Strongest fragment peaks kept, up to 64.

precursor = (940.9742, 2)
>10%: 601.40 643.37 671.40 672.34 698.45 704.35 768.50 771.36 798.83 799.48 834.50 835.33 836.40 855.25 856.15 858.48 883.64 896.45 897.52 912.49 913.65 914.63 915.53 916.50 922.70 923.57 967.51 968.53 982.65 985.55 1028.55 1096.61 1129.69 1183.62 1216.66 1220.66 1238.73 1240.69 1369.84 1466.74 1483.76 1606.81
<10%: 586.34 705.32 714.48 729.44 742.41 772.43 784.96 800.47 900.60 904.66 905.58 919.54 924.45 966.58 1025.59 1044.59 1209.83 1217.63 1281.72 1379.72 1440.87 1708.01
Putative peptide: VAMLSYSTLGSGAGPDVQK
Probability correct: 99%
Formula: C81H133N21O28S
Theoretical neutral mass: 1879.9350 Da
Mass error: -0.6 ppm
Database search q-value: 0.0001
Organism: Chlamydomonas reinhardtii
Measured neutral mass: 1879.934 Da
Order not fixed by the main ion series: V1-L4, P15-V17, Q18-K19
Peak identities: y(5) at 586.34, y(6) at 643.37, y(7) at 714.48, y(8) at 771.36, y(9) at 858.48, y(10) at 915.53, y(11) at 1028.55, y(12) at 1129.69, y(13) at 1216.66, y(14) at 1379.72, y(15) at 1466.74, b(9) at 966.58, b(13) at 1238.73, b(17) at 1606.81, b(13)-H2O at 1220.66, y(8) iso1 at 772.43, y(10) iso1 at 916.50, y(13) iso1 at 1217.63

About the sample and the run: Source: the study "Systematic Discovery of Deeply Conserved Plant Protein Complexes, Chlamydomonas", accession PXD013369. Species: Chlamydomonas reinhardtii. Conditions of this sample: run type: fraction series; material: whole cells; fraction: 50. The proteins were cleaved with trypsin. The fragmentation method was CID. The fragment scans are low resolution (about ±0.5 m/z).